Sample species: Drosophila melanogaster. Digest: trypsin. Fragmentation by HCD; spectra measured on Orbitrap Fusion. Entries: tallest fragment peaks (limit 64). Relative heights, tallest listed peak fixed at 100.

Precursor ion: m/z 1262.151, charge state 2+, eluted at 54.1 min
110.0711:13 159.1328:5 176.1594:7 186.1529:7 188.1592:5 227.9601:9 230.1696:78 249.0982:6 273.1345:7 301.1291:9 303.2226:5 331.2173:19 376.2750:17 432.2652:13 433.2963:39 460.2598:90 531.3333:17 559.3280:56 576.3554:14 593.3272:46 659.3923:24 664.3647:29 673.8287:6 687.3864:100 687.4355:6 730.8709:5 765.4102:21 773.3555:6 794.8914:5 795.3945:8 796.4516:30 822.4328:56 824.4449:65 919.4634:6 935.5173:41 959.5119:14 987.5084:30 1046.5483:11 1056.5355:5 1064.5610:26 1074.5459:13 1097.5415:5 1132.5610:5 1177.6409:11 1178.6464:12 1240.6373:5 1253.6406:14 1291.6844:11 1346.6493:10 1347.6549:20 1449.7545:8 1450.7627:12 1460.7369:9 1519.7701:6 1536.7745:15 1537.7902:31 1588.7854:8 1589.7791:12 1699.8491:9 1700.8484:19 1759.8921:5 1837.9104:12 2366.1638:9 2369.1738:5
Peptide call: (tmt)-TEVQHYSGTNIELGTAC(cam)GK(tmt), 99%
Formula: C102[13C]8H177N27[15N]2O36S; Matched intensity: 83%; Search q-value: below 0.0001; Measured neutral mass: 2522.287 Da
Ions assigned:
- imm. H, 110.07
- cleaved tag, 230.17
- internal HY-CO, 273.13
- internal HY, 301.13
- a1, 303.22
- b1, 331.22
- y1, 376.28
- a2, 432.27
- y2, 433.30
- b2, 460.26
- a3, 531.33
- b3, 559.33
- y3, 593.33
- a4, 659.39
- y4, 664.36
- b10 2+, 673.83
- b4, 687.39
- y5, 765.41
- b12 2+, 794.89
- b12 2+ M+1, 795.39
- a5, 796.45
- y6, 822.43
- b5, 824.44
- y7, 935.52
- a6, 959.51
- b6, 987.51
- y8-H2O, 1046.55
- b7-H2O, 1056.54
- y8, 1064.56
- b7, 1074.55
- y9, 1177.64
- y9 M+1, 1178.65
- p-NH3 2+, 1253.64
- y10, 1291.68
- b10, 1346.65
- y12, 1449.75
- y12 M+1, 1450.76
- y13-NH3, 1519.77
- y13, 1536.77
- b12, 1588.79
- b12 M+1, 1589.78
- y14, 1699.85